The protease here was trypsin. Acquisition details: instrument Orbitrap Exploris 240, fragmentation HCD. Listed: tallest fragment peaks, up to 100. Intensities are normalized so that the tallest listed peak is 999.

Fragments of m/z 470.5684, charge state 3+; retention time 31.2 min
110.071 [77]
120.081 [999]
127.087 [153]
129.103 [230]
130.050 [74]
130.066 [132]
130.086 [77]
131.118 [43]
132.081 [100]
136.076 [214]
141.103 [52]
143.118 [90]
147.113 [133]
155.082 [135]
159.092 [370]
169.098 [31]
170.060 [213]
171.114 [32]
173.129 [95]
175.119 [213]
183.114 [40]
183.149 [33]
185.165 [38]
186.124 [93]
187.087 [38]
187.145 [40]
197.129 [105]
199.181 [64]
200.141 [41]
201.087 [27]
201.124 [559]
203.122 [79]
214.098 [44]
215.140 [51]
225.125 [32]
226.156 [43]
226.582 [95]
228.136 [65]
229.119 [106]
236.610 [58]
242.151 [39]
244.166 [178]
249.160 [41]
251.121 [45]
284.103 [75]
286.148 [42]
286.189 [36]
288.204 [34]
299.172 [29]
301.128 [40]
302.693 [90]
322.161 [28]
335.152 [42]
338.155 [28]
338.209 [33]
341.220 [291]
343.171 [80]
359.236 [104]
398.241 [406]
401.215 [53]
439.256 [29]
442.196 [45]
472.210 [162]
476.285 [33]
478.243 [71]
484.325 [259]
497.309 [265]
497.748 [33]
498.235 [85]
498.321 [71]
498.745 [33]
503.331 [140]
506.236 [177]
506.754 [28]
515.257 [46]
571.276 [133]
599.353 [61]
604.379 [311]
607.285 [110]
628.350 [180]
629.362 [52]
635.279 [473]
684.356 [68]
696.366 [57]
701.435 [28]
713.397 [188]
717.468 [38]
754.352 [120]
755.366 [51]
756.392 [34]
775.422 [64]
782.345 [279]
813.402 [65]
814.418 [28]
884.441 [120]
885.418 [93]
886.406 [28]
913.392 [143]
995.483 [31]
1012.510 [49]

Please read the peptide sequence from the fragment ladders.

The precursor ion (m/z 470.5684, charge 3+) has a neutral mass of 1408.683 Da.

The y series is read from the C-terminus and starts from water plus a proton (19.018):
y1 147.113: +128.095 = K
y2 244.166: +97.053 = P
y3 341.220: +97.054 = P
y4 398.241: +57.021 = G
y5 497.309: +99.068 = V
y6 628.350: +131.041 = M
y7 775.422: +147.072 = F
What is left from the last y ion to MH+: 634.27 = a gap (residues unknown)

From the N-terminus, the b series, with one proton (1.007) as its origin:
b2 286.148: +285.141 = a gap that could be E + R, or V + W
b3 343.171: +57.023 = G
b4 506.236: +163.065 = Y
b5 635.279: +129.043 = E
b6 782.345: +147.066 = F
b7 913.392: +131.047 = M

Partial sequence: [gap 285.141]GYEFMVGPPK.

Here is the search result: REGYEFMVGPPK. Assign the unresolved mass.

285.141 Da is RE, whose residues add up to 285.144.
The whole peptide comes to 1408.681 Da, against 1408.683 measured.

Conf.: 99%
Marked peaks: Imm-F = 120.081 | y1-H2O = 129.103 | y1-NH3 = 130.086 | Imm-Y = 136.076 | y1 = 147.113 | y3^2 = 171.114 | y2-H2O = 226.156 | y2 = 244.166 | y5^2 = 249.160 | b2 = 286.148 | y3 = 341.220 | b3 = 343.171 | y4 = 398.241 | a4 = 478.243 | y5 = 497.309 | b4 = 506.236 | a5 = 607.285 | y6 = 628.350 | b5 = 635.279 | a6 = 754.352 | y7 = 775.422 | b6 = 782.345 | b7 = 913.392